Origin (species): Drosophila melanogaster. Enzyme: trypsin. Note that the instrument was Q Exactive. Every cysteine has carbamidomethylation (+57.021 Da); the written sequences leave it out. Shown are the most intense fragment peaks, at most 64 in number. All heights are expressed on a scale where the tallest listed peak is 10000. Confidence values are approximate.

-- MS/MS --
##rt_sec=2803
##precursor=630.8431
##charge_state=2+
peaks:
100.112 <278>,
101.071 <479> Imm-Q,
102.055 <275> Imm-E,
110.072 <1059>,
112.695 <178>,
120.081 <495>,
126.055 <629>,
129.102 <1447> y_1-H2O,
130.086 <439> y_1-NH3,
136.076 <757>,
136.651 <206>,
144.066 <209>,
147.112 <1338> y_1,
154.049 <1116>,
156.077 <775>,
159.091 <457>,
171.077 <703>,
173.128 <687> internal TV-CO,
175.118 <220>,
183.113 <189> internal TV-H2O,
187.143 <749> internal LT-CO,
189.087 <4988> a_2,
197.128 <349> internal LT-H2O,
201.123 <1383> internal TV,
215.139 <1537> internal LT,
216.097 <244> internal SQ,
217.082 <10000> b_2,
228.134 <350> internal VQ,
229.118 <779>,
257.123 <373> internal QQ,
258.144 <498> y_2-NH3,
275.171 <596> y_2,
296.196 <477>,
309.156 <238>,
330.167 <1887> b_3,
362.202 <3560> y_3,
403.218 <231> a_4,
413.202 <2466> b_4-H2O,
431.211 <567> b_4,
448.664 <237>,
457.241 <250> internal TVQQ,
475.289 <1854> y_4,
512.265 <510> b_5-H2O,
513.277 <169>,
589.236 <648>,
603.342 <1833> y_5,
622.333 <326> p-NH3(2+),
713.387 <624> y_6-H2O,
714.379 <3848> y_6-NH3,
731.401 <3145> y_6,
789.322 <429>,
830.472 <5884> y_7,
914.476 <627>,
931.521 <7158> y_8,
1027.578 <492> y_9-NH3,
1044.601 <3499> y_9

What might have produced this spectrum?
SELTVQQLSQK
Conf.: confident, 99%

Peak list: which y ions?
y1, y2, y3, y4, y5, y6, y7, y8 and y9.

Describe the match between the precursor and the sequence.
theoretical_mz=630.8433; error=-0.4 ppm.

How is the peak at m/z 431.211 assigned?
m/z 431.211 is b_4: the first 4 residues (SELT), charge 1+.